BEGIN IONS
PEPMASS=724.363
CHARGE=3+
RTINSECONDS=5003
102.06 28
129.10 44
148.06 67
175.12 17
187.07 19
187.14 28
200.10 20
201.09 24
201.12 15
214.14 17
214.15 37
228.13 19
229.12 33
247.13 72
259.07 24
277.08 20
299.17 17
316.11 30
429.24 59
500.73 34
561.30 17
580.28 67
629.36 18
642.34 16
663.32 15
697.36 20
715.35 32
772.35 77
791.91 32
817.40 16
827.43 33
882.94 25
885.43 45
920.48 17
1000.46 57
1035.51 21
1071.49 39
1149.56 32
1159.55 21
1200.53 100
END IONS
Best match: EM[+15.9949]LQAAIDKTQEHVEGTVR (very likely)
Monoisotopic mass: 2170.0688 Da
Matched intensity: 16%
Bonds covered: 6 of 18
Measured neutral mass: 2170.067 Da
Peak assignments: a1 at 102.06, y1 at 175.12, b2-H2O at 259.07, b2 at 277.08, y5 at 561.30, y11^2 at 642.34, y14^2 at 791.91, y15^2 at 827.43, y16-NH3^2 at 882.94

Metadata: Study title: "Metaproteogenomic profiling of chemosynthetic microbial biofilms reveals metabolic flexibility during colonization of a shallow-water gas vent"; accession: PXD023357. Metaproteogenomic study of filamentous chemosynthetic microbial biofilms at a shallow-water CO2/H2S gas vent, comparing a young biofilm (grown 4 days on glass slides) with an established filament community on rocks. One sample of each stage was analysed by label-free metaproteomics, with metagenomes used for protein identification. Protease for the digest: trypsin.